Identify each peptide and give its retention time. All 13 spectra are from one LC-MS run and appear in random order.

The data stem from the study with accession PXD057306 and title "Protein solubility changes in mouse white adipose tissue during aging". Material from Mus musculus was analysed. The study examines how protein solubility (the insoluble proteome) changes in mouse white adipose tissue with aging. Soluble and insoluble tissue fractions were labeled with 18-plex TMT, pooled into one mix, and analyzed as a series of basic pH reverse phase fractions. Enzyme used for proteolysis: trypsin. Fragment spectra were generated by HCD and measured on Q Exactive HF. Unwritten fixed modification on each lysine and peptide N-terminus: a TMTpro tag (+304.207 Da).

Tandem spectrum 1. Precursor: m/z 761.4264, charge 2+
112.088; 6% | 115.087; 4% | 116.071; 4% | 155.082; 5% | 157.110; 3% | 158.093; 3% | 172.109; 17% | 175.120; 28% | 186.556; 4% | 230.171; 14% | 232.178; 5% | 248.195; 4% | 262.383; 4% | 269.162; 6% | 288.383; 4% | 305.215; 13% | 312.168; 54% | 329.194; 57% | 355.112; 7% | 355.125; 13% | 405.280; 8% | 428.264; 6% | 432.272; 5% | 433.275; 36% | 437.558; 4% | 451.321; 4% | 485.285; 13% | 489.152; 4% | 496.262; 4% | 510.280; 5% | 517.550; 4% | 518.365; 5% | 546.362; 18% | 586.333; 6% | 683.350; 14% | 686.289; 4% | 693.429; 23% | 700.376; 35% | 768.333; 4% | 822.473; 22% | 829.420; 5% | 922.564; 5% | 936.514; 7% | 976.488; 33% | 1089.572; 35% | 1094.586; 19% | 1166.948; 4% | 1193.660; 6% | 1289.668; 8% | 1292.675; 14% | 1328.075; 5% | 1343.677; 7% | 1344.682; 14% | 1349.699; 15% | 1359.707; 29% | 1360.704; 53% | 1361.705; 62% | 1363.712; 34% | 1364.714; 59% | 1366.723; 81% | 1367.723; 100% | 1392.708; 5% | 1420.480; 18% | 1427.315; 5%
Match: QLFENTGVPGR (99%)
Labelled peaks: 329.194 y3; 312.168 y3-NH3; 433.275 b1; 1089.572 y10; 700.376 y7; 976.488 y9; 175.120 y1; 693.429 b3; 822.473 b4; 1094.586 b7; 546.362 b2; 683.350 y7-NH3; 485.285 y5; 305.215 cleaved tag; 405.280 a1; 936.514 b5; 586.333 y6; 428.264 y4; 112.088 Imm-R-NH3; 1193.660 b8; 518.365 a2; 829.420 y8; 157.110 y1-H2O; 158.093 y1-NH3
Retention time: 36.1 min

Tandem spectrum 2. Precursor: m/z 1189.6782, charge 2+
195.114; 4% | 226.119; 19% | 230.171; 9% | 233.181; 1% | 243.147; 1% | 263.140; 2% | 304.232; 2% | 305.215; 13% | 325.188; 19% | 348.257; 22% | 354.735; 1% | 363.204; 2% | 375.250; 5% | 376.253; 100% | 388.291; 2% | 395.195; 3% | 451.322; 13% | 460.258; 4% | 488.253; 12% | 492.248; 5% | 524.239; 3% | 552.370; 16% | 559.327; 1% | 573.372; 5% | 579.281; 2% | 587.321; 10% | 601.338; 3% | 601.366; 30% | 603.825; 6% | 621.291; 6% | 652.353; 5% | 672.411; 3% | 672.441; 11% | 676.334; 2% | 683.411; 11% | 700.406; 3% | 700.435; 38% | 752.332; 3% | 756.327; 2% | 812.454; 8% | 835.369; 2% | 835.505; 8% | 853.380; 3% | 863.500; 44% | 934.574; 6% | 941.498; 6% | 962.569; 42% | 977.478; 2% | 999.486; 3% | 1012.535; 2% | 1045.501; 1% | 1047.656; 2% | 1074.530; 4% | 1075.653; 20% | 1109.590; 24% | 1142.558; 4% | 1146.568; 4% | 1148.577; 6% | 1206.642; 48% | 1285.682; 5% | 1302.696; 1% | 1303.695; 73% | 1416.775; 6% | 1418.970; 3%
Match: APQVYVLPPPAEEMTK (99%)
Labelled peaks: 376.253 b1; 1303.695 y9; 1206.642 y8; 863.500 b5; 962.569 b6; 700.435 b4; 601.366 b3; 1109.590 y7; 348.257 a1; 1075.653 b7; 325.188 int. PQV; 226.119 int. PQ; 552.370 y2; 305.215 cleaved tag; 451.322 y1; 488.253 int. PQVY; 672.441 a4; 683.411 y3; 587.321 int. PQVYV; 835.505 a5; 812.454 y4; 603.825 y8++; 934.574 a6; 1416.775 y10; 621.291 int. PPPAEE; 941.498 y5; 652.353 y9++; 573.372 a3; 1285.682 y9-H2O; 492.248 int. PPPAE; 195.114 int. PP; 524.239 int. PPAEE; 395.195 int. PPAE; 700.406 int. PQVYVL; 1047.656 a7; 1012.535 y6; 263.140 int. VY; 363.204 int. PPPA
Retention time: 68.5 min

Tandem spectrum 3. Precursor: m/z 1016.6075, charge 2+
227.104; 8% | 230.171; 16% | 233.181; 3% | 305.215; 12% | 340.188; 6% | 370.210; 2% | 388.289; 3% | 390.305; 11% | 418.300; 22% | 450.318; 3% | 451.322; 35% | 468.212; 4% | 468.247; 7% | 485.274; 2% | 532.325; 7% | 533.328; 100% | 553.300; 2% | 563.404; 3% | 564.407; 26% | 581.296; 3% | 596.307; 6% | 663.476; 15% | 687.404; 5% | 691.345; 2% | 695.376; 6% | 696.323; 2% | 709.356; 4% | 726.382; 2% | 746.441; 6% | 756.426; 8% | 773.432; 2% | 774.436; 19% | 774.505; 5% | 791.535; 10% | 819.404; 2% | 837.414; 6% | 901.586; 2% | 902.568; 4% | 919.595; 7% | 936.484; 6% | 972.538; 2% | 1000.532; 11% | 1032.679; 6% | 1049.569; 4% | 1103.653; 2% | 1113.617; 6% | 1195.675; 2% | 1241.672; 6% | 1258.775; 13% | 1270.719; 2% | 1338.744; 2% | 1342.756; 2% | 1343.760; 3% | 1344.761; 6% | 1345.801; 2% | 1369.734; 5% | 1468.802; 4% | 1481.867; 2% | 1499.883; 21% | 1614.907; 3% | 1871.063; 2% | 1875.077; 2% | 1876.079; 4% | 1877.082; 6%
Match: LDPGSPELQQVLK (99%)
Labelled peaks: 533.328 b2; 451.322 y1; 564.407 y2; 418.300 b1; 1499.883 y11; 774.436 b5; 663.476 y3; 1258.775 y8; 305.215 cleaved tag; 390.305 a1; 1000.532 b7; 791.535 y4; 227.104 int. PE; 756.426 b5-H2O; 919.595 y5; 468.247 int. PELQ; 340.188 int. PEL; 1032.679 y6; 596.307 int. PELQQ; 1113.617 b8; 746.441 a5; 1241.672 b9; 695.376 int. PELQQV; 687.404 b4; 1369.734 b10; 774.505 y4-NH3; 1468.802 b11; 902.568 y5-NH3; 468.212 int. PGSPE; 581.296 int. PGSPEL; 1614.907 y12; 1481.867 y11-H2O; 972.538 a7; 370.210 int. LQQ; 1345.801 y9
Retention time: 65.3 min

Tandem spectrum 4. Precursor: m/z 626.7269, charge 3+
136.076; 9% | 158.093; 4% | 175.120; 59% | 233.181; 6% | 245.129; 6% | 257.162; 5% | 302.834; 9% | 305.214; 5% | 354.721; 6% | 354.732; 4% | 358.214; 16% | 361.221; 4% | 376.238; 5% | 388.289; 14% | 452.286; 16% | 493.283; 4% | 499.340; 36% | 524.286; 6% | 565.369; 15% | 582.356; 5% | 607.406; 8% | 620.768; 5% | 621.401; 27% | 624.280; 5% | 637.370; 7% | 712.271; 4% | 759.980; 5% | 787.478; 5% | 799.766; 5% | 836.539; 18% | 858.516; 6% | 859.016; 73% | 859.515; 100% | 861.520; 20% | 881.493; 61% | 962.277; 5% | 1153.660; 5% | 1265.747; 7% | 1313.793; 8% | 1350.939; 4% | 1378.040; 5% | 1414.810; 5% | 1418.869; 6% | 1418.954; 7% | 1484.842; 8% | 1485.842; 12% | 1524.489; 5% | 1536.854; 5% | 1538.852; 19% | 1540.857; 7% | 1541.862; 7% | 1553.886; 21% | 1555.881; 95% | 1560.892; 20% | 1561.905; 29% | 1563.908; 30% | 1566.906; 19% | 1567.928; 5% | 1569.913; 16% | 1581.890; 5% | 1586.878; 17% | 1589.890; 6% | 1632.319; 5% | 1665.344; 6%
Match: FLKPFIYSVR (99%)
Labelled peaks: 881.493 y7; 175.120 y1; 499.340 b3++; 621.401 b5++; 452.286 b1; 358.214 int. PFI; 565.369 b2; 136.076 Imm-Y; 1313.793 y8; 637.370 y5; 524.286 y4; 305.214 cleaved tag; 257.162 y2-NH3; 361.221 y3; 158.093 y1-NH3
Retention time: 92.8 min

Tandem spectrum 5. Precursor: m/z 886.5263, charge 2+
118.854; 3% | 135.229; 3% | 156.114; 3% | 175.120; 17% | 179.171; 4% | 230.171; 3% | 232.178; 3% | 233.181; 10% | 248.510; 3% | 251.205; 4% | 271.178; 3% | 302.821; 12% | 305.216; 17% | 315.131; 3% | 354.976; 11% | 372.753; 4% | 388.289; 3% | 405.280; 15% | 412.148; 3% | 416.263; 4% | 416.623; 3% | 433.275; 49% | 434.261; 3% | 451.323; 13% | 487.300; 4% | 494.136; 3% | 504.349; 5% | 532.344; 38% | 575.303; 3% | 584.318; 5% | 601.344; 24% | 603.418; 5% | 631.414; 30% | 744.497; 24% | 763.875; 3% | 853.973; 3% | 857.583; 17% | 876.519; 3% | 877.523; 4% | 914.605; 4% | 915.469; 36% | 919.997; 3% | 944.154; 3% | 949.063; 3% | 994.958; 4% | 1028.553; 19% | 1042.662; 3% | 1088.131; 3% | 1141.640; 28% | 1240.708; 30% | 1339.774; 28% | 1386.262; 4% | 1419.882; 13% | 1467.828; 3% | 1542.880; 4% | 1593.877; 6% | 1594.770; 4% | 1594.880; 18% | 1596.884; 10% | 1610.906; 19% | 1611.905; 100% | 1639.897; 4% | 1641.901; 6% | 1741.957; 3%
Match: QVVLLGQENAQLR (99%)
Labelled peaks: 433.275 b1; 532.344 b2; 915.469 y8; 631.414 b3; 1240.708 y11; 1141.640 y10; 1339.774 y12; 601.344 y5; 744.497 b4; 1028.553 y9; 857.583 b5; 175.120 y1; 305.216 cleaved tag; 405.280 a1; 584.318 y5-NH3; 603.418 a3; 504.349 a2; 487.300 y4; 416.263 y3; 877.523 precursor-H2O++; 914.605 b6; 1467.828 b11-NH3; 1042.662 b7; 271.178 y2-NH3; 315.131 int. GQE
Retention time: 47.0 min

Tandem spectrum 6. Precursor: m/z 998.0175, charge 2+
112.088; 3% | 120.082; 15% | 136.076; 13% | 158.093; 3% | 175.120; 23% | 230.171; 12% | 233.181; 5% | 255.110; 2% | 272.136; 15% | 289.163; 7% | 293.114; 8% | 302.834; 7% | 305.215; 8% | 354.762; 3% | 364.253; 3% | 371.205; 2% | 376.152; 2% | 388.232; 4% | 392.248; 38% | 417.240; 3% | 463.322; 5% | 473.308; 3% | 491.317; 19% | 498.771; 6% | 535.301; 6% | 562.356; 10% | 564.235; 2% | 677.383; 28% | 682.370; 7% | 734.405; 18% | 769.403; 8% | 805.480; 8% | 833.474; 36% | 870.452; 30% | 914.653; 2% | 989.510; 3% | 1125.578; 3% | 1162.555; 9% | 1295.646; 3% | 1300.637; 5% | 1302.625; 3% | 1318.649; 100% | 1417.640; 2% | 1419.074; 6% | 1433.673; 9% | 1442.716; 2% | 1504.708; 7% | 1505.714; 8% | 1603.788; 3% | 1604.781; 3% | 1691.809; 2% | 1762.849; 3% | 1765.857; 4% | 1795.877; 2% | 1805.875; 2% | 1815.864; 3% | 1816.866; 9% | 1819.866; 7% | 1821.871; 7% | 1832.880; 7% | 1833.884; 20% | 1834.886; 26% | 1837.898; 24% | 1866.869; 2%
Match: SVADGVYETSFFVNR (99%)
Labelled peaks: 1318.649 y11; 392.248 b1; 833.474 b6; 870.452 y7; 677.383 b4; 175.120 y1; 491.317 b2; 734.405 b5; 272.136 y2-NH3; 120.082 Imm-F; 136.076 Imm-Y; 562.356 b3; 1162.555 y9; 1433.673 y12; 305.215 cleaved tag; 293.114 int. YE; 1505.714 y13 iso1; 769.403 y6; 805.480 a6; 289.163 y2; 1504.708 y13; 682.370 y5; 535.301 y4; 1300.637 y11-H2O; 463.322 a2; 388.232 y3; 1604.781 y14 iso1; 1603.788 y14; 1125.578 b8; 989.510 precursor-NH3++; 473.308 b2-H2O; 1295.646 b10-H2O; 112.088 Imm-R-NH3; 158.093 y1-NH3; 364.253 a1; 371.205 y3-NH3; 1442.716 b11-H2O
Retention time: 64.6 min

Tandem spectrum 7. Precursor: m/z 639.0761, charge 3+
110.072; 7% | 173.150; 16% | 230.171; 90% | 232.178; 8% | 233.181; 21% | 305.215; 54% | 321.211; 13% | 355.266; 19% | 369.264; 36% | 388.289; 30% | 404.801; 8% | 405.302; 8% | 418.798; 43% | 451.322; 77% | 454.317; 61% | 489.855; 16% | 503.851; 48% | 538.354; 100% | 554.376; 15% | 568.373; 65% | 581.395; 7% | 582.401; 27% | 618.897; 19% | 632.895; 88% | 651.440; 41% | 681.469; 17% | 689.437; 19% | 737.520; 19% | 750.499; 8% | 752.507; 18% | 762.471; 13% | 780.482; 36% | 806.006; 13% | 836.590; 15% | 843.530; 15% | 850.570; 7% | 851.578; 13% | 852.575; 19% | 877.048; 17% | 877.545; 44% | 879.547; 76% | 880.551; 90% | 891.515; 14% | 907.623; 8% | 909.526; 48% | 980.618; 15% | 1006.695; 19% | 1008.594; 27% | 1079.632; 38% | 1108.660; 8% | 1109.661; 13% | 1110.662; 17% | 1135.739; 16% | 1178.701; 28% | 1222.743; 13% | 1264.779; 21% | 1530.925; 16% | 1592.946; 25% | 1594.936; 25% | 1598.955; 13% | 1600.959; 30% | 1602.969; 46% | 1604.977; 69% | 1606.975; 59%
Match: KVAVEELSK (99%)
Labelled peaks: 538.354 y2; 632.895 b6++; 451.322 y1; 568.373 b5++; 454.317 b3++; 305.215 cleaved tag; 909.526 y5; 503.851 b4++; 418.798 b2++; 651.440 y3; 1079.632 y7; 369.264 b1++; 780.482 y4; 1178.701 y8; 1008.594 y6; 1264.779 b6; 1006.695 b4; 689.437 b7++; 737.520 b1; 1135.739 b5; 836.590 b2; 891.515 y5-H2O; 762.471 y4-H2O; 907.623 b3
Retention time: 39.5 min

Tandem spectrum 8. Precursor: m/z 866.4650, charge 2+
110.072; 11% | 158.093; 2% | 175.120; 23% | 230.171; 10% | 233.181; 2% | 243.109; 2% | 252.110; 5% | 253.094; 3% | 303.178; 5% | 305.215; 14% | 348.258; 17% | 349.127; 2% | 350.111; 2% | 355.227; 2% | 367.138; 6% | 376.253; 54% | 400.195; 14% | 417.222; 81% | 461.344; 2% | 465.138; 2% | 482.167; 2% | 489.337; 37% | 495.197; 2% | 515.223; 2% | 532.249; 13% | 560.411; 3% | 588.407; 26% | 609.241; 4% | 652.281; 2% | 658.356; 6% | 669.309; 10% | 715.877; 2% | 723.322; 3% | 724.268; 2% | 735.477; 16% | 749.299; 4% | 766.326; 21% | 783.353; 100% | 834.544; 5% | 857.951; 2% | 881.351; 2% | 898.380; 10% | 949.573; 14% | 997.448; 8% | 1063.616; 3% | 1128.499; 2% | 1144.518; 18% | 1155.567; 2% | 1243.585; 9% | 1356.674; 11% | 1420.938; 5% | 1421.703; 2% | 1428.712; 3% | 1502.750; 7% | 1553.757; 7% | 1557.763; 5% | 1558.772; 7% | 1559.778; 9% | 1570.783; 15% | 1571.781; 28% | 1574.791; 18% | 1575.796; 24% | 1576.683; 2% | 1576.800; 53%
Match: ALVFVDNHDNQR (99%)
Labelled peaks: 783.353 y6; 417.222 y3; 376.253 b1; 489.337 b2; 588.407 b3; 175.120 y1; 766.326 y6-NH3; 1144.518 y9; 348.258 a1; 735.477 b4; 949.573 b6; 400.195 y3-NH3; 305.215 cleaved tag; 532.249 y4; 1356.674 y11; 110.072 Imm-H; 669.309 y5; 898.380 y7; 1243.585 y10; 997.448 y8; 367.138 int. DNH; 658.356 b9++; 303.178 y2; 252.110 int. NH; 834.544 b5; 1063.616 b7; 253.094 int. HD; 560.411 a3; 461.344 a2; 482.167 int. DNHD; 881.351 y7-NH3; 243.109 int. NQ; 857.951 precursor-NH3++; 158.093 y1-NH3; 495.197 int. HDNQ; 515.223 y4-NH3; 652.281 y5-NH3
Retention time: 27.5 min

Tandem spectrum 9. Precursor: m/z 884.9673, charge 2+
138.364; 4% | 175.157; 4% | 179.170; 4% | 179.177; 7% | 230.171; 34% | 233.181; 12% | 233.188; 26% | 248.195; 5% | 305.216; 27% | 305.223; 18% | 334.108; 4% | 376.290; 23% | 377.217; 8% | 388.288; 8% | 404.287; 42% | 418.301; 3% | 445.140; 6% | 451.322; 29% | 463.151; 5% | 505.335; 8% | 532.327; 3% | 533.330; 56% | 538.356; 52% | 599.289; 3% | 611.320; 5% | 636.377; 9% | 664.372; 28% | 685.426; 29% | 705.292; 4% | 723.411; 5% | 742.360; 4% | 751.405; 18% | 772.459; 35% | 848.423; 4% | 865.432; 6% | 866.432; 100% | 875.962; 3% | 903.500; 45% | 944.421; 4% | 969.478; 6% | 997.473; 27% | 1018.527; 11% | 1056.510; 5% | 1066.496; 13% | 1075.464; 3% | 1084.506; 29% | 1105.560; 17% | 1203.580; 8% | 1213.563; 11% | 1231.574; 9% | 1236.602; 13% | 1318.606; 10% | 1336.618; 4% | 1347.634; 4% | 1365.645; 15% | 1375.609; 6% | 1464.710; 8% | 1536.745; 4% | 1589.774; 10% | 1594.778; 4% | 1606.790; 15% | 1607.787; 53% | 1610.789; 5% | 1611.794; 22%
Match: VEMSDMSFSK (99%)
Labelled peaks: 866.432 b5; 533.330 b2; 538.356 y2; 903.500 y5; 404.287 b1; 772.459 y4; 451.322 y1; 1084.506 b7; 685.426 y3; 664.372 b3; 997.473 b6; 305.216 cleaved tag; 376.290 a1; 751.405 b4; 1105.560 y7; 1365.645 y9; 1066.496 b7-H2O; 1236.602 y8; 1213.563 b8-H2O; 1018.527 y6; 1318.606 b9; 636.377 a3; 1231.574 b8; 505.335 a2; 1203.580 a8; 969.478 a6; 1056.510 a7; 463.151 int. EMSD; 723.411 a4; 848.423 b5-H2O; 334.108 int. MSD; 1347.634 y9-H2O; 875.962 precursor-H2O++
Retention time: 53.0 min

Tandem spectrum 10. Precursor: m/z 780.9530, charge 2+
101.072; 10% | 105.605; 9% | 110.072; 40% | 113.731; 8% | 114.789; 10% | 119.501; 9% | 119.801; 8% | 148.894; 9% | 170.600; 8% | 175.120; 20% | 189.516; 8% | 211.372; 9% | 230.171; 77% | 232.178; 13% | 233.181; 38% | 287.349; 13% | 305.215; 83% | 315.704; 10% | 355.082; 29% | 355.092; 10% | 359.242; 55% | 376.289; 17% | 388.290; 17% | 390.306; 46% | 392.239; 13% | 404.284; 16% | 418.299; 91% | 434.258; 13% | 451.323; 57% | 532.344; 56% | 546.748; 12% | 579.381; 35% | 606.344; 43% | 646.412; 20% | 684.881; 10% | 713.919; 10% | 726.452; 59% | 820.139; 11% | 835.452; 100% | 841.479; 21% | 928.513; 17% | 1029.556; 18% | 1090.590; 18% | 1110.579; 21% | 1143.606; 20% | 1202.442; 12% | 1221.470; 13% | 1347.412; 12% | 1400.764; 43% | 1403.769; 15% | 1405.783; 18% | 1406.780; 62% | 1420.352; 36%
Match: LNTSDFQK (99%)
Labelled peaks: 835.452 b5; 418.299 b1; 305.215 cleaved tag; 726.452 y3; 451.323 y1; 532.344 b2; 390.306 a1; 579.381 y2; 1110.579 b7; 841.479 y4; 1143.606 y7; 1029.556 y6; 928.513 y5; 101.072 Imm-Q
Retention time: 37.0 min

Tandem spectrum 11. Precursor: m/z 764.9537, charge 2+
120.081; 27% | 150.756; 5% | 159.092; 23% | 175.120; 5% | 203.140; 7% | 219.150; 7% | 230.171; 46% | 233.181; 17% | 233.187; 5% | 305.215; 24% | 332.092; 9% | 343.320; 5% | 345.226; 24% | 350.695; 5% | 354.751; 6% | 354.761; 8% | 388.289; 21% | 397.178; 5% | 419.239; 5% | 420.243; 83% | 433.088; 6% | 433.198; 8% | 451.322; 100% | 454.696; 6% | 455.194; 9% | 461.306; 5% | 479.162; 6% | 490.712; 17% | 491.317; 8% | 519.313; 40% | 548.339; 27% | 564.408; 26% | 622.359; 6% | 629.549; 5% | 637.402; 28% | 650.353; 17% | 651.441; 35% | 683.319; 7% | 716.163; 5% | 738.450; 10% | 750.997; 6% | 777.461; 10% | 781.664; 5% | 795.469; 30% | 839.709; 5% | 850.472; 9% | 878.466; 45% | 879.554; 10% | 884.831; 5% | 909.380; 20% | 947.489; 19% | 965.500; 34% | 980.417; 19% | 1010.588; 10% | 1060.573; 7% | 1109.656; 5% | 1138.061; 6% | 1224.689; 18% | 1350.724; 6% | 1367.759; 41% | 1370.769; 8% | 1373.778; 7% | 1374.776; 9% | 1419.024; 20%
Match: DVMDLSLK (99%)
Labelled peaks: 451.322 y1; 420.243 b1; 878.466 b5; 519.313 b2; 651.441 y3; 965.500 b6; 564.408 y2; 305.215 cleaved tag; 947.489 b6-H2O; 650.353 b3; 879.554 y5; 1010.588 y6; 850.472 a5; 491.317 a2; 1060.573 b7-H2O; 622.359 a3; 1109.656 y7
Retention time: 60.0 min

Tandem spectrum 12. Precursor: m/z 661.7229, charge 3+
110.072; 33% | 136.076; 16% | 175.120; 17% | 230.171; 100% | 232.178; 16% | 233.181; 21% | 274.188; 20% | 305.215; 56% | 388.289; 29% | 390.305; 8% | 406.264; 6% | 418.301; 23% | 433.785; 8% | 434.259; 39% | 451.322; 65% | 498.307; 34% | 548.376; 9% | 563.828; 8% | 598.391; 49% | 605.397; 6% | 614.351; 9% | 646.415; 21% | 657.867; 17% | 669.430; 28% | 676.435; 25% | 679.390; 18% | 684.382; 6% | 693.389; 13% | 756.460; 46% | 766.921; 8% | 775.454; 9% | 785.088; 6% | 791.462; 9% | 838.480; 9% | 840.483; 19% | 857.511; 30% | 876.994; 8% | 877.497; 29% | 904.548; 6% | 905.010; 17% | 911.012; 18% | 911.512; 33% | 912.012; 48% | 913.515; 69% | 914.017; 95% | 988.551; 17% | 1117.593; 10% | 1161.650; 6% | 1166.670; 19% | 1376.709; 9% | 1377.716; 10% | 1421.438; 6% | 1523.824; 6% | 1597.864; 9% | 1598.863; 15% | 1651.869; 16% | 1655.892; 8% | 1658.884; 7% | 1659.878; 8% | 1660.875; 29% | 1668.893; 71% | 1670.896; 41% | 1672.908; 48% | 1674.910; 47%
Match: EKEMTSAFK (99%)
Labelled peaks: 451.322 y1; 305.215 cleaved tag; 598.391 y2; 756.460 y4; 434.259 b1; 498.307 b3++; 857.511 y5; 669.430 y3; 840.483 y5-NH3; 657.867 b6++; 988.551 y6; 693.389 b7++; 1117.593 y7; 614.351 b5++; 775.454 y8++; 433.785 b2++; 563.828 b4++; 766.921 b8++; 684.382 b7-H2O++; 406.264 a1
Retention time: 33.5 min

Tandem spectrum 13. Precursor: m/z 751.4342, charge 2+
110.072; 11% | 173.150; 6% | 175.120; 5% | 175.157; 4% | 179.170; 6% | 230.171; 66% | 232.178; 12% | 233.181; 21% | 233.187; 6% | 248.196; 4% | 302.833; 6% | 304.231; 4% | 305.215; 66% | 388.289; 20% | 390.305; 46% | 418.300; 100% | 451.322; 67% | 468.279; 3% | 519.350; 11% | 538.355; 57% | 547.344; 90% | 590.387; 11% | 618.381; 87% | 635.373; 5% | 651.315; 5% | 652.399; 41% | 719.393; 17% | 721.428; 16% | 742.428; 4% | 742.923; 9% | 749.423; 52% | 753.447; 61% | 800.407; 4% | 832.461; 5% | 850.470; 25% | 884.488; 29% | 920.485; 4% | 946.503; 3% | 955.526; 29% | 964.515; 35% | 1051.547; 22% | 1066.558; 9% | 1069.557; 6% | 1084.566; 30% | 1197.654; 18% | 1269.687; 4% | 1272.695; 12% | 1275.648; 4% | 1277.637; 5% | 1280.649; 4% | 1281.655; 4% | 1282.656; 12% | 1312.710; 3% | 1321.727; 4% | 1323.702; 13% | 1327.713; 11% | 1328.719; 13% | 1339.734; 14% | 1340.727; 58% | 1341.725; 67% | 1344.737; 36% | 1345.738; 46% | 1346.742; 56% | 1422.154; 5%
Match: LEAMTNSK (99%)
Labelled peaks: 418.300 b1; 547.344 b2; 618.381 b3; 451.322 y1; 305.215 cleaved tag; 753.447 y4; 538.355 y2; 749.423 b4; 390.305 a1; 652.399 y3; 964.515 b6; 1084.566 y7; 955.526 y6; 884.488 y5; 850.470 b5; 1051.547 b7; 721.428 a4; 519.350 a2; 590.387 a3; 1066.558 y7-H2O; 742.923 precursor-NH3++; 635.373 y3-NH3; 832.461 b5-H2O; 742.428 precursor-H2O++; 946.503 b6-H2O
Retention time: 32.7 min